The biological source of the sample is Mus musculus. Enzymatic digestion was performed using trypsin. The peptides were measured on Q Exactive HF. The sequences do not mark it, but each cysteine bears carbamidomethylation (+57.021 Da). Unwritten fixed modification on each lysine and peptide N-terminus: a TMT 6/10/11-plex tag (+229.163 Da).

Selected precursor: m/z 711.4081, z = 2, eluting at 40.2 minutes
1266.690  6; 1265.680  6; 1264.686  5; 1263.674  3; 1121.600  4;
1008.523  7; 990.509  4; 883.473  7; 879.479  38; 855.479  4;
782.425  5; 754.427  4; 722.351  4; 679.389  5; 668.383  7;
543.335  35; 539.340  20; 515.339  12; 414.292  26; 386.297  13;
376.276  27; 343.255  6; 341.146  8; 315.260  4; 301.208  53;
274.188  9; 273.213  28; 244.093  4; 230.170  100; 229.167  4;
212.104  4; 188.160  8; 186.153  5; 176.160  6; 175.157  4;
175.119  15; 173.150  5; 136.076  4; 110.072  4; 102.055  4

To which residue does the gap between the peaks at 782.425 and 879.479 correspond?
Gap: 97.054 | Match: proline (P) | Residue mass: 97.053

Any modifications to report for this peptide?
No, none.

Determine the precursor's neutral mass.
Take the m/z, subtract 1.00728, multiply what remains by 2, and you get 1420.802 Da.

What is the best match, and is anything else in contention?
* AIEPNEYK: 99%

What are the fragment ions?
imm(E): 102.06
imm(Y): 136.08
int(PN): 212.10
intact tag: 230.17
int(NE): 244.09
a1: 273.21
b1: 301.21
int(EPN): 341.15
y1: 376.28
a2: 386.30
b2: 414.29
a3: 515.34
y2: 539.34
b3: 543.34
y3: 668.38
b5: 754.43
y4: 782.43
a6: 855.48
y5: 879.48
b6: 883.47
y6-H2O: 990.51
y6: 1008.52
y7: 1121.60

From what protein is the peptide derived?
Gamma-glutamylcyclotransferase (Ggct, Q9D7X8), residues 162 to 169.

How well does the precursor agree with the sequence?
Error +3.4 ppm vs. calculated m/z 711.4057.

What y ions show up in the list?
y1, y2, y3, y4, y5, y6 and y7.